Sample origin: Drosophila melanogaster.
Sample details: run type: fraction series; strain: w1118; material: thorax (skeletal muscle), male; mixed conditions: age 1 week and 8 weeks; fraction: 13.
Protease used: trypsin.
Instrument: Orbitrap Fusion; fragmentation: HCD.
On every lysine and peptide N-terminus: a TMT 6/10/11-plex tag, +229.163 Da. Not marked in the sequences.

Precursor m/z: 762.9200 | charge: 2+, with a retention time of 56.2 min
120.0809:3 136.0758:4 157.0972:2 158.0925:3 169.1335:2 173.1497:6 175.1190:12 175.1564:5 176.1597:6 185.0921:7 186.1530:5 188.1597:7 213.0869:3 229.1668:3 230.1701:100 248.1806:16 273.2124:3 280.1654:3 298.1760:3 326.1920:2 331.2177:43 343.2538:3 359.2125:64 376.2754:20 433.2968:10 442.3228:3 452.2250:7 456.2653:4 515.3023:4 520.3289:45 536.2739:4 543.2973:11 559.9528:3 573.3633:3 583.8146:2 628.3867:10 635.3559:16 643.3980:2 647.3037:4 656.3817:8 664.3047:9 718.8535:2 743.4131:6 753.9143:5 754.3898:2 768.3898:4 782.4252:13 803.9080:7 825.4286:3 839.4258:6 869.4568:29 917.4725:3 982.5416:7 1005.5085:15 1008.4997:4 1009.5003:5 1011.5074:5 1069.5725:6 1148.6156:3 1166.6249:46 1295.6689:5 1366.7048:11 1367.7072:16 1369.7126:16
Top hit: EPSISFDSGK 0.99
Formula: C62[13C]8H111N13[15N]2O22
Calculated monoisotopic mass: 1523.8237 Da
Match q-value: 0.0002
From protein: Spermine synthase, isoform C (Sms, X2JB05)
Location: 89-98
Organism: Drosophila melanogaster
Order not shown by the fragments: none
Fragment assignments:
376.2754: y1 +K
433.2968: y2 +G
520.3289: y3 +S
635.3559: y4 +D
782.4252: y5 +F
869.4568: y6 +S
982.5416: y7 +I
1069.5725: y8 +S
1166.6249: y9 +P
583.8146: y9++
359.2125: b1 +E
456.2653: b2 +P
543.2973: b3 +S
656.3817: b4 +I
743.4131: b5 +S
1005.5085: b7 +FD
1148.6156: y9-H2O
331.2177: a1
515.3023: a3
628.3867: a4
753.9143: prec-H2O++
157.0972: int PS-CO
185.0921: int PS
280.1654: int PSI-H2O
298.1760: int PSI
647.3037: int PSISFD
120.0809: immonium F
230.1701: tag ion